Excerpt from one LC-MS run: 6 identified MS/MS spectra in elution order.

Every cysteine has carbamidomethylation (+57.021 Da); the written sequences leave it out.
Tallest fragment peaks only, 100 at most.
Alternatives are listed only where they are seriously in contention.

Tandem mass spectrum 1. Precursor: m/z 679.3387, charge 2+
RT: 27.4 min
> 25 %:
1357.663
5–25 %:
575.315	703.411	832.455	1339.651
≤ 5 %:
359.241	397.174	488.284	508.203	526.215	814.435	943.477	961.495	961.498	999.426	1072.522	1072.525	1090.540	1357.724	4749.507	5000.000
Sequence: (-17.03)-QGVEEEKSELAR
Certainty: 99%
Lower-ranked matches: n/a
Chemical formula: C56H92N16O23 | Cleavages seen: 7 of 11 | Neutral mass: 1356.663 Da
Fragment assignments: y3 (359.241), b4 (397.174), y4 (488.284), b5-H2O (508.203), b5 (526.215), y5 (575.315), y6 (703.411), y7 (832.455), y8 (961.495), b9 (999.426), y9-H2O (1072.525), y9 (1090.540), p (1357.663)

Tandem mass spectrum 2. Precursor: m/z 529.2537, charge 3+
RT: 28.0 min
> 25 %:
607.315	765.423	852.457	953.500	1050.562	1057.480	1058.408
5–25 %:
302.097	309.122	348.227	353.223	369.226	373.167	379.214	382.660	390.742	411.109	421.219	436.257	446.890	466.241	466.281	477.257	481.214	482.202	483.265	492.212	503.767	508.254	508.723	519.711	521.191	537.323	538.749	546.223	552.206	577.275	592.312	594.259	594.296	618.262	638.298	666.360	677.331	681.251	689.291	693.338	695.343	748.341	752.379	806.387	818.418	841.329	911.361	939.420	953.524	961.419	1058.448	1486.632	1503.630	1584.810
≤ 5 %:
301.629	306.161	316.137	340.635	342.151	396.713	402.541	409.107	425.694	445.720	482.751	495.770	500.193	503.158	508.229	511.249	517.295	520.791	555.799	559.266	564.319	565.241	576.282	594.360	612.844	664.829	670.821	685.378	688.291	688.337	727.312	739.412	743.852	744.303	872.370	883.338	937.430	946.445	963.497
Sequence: AEGDYPTSVEAYKR
Certainty: 99%
Lower-ranked matches: n/a
Chemical formula: C69H104N18O25 | Cleavages seen: 10 of 13 | Neutral mass: 1584.739 Da
Fragment assignments: EGD internal (302.097), y3 (466.281), y8^2 (477.257), y4 (537.323), y10^2 (607.315), y11^2 (664.829), y5 (666.360), y12^2 (693.338), y6 (765.423), y7 (852.457), y8 (953.500), y9 (1050.562)

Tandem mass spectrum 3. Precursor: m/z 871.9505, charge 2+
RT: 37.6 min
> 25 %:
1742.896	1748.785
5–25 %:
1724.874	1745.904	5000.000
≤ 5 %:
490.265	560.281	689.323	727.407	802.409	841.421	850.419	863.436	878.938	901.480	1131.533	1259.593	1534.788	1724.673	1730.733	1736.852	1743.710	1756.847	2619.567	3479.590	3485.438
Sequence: LKEIQDDVLEQEQR
Certainty: 90%
Lower-ranked matches: n/a
Chemical formula: C73H123N21O28 | Cleavages seen: 7 of 13 | Neutral mass: 1741.886 Da
Fragment assignments: y4 (560.281), y5 (689.323), b6 (727.407), y6 (802.409), p-NH3^2 (863.436), y7 (901.480), y9 (1131.533), y10 (1259.593), p (1742.896)

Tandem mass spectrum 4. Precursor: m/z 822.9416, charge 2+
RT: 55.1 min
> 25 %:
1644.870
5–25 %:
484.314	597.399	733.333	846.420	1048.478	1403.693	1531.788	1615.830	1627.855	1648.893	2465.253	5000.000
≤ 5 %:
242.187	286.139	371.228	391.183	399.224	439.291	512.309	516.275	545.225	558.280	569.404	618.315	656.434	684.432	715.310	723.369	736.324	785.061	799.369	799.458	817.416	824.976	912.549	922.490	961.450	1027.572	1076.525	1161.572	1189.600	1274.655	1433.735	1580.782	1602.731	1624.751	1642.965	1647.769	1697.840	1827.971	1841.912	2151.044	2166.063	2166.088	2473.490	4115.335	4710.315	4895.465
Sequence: LKELLSDIDNIDEK
Certainty: 99%
Lower-ranked matches: n/a
Chemical formula: C71H121N17O27 | Cleavages seen: 10 of 13 | Neutral mass: 1643.869 Da
Fragment assignments: b2 (242.187), b3 (371.228), y3 (391.183), b4 (484.314), a5 (569.404), b5 (597.399), y5 (618.315), a6 (656.434), b6 (684.432), y6 (733.333), b7 (799.458), y7 (846.420), b8 (912.549), y8 (961.450), b9 (1027.572), y9 (1048.478), y10 (1161.572), y11 (1274.655), y12 (1403.693), y13 (1531.788), p (1644.870)

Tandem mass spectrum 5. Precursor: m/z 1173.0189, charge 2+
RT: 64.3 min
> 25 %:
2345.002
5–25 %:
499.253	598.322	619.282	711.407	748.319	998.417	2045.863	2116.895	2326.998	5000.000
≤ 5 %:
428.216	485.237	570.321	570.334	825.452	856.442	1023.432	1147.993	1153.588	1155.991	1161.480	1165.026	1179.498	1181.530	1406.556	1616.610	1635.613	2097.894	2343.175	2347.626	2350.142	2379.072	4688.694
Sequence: DIAQAVLNDEDDRYDGHDAGR
Certainty: 90%
Lower-ranked matches: n/a
Chemical formula: C95H145N31O39 | Cleavages seen: 5 of 20 | Neutral mass: 2344.023 Da
Fragment assignments: b4 (428.216), b5 (499.253), b6 (598.322), b7 (711.407), b8 (825.452)

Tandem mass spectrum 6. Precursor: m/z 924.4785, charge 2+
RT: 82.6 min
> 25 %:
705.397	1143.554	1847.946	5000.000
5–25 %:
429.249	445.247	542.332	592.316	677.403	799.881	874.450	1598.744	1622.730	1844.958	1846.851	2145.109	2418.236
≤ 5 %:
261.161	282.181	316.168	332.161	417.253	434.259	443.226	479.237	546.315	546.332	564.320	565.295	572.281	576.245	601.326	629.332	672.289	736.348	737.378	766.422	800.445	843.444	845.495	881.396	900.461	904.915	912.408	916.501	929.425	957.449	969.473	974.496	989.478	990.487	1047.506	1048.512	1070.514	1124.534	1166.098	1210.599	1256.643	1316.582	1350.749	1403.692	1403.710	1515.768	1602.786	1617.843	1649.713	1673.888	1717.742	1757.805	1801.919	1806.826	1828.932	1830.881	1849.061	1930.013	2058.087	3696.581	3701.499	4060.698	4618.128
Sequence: YPAIFIPGDGGSQIWAR
Certainty: 90%
Lower-ranked matches: n/a
Chemical formula: C87H126N22O23 | Cleavages seen: 7 of 16 | Neutral mass: 1846.942 Da
Fragment assignments: PAI internal (282.181), b3 (332.161), a4 (417.253), PAIF internal (429.249), b4 (445.247), PAIFI internal (542.332), a5 (564.320), y11^2 (572.281), b5 (592.316), a6 (677.403), b6 (705.397), y8 (874.450), b9 (974.496), y9 (989.478), y9 13C (990.487), b11-H2O (1070.514), y11 (1143.554), y12 (1256.643), y13 (1403.710), b15 (1602.786), p (1847.946)

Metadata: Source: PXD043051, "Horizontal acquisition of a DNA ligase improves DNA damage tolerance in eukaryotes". Species of origin: Adineta vaga. Digestion protease: trypsin. MS/MS acquired on timsTOF Pro.